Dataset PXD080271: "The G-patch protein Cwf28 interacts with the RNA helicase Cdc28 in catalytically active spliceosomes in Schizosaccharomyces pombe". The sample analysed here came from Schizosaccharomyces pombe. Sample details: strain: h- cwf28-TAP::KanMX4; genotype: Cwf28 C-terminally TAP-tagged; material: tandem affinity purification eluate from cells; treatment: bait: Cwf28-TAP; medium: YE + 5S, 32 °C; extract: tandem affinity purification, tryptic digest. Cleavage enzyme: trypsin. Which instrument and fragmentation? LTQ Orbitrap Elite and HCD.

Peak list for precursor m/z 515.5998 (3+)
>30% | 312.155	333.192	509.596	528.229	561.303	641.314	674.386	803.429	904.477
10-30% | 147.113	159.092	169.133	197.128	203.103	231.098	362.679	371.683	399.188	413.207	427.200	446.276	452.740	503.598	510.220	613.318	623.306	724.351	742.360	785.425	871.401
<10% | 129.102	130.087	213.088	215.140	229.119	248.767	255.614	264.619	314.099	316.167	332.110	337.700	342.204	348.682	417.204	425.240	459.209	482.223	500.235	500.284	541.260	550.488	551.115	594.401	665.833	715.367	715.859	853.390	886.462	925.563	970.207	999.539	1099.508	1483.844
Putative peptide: PVDSELTELDIWK
Match probability: 0.99
Modified residues: none | Error: +0.4 ppm | Share of listed intensity explained: 87% | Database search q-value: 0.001 | Protein match: Pre-mRNA-splicing factor cwf28 (cwf28, O43031) | Observed mass: 1543.778 Da | Residues the ladder does not order: P1-V2
Assigned peaks: 129.10: y1-H2O; 130.09: y1-NH3; 147.11: y1; 159.09: Imm-W; 169.13: a2; 197.13: b2; 203.10: int TE-CO; 213.09: int TE-H2O; 215.14: int LT; 229.12: int LD; 231.10: int TE; 312.16: b3; 314.10: int DSE-H2O; 316.17: y2-NH3; 332.11: int DSE; 333.19: y2; 337.70: y5²⁺; 342.20: int LDI; 399.19: b4; 446.28: y3; 452.74: y7²⁺; 459.21: int TELD; 500.24: a5; 509.60: prec-H2O³⁺; 510.22: b5-H2O; 528.23: b5; 561.30: y4; 613.32: a6; 623.31: b6-H2O; 641.31: b6; 665.83: y11-H2O²⁺; 674.39: y5; 715.37: y12-H2O²⁺; 715.86: y12-NH3²⁺; 724.35: b7-H2O; 742.36: b7; 785.43: y6-H2O; 803.43: y6; 853.39: b8-H2O; 871.40: b8; 886.46: y7-H2O; 904.48: y7; 1099.51: b10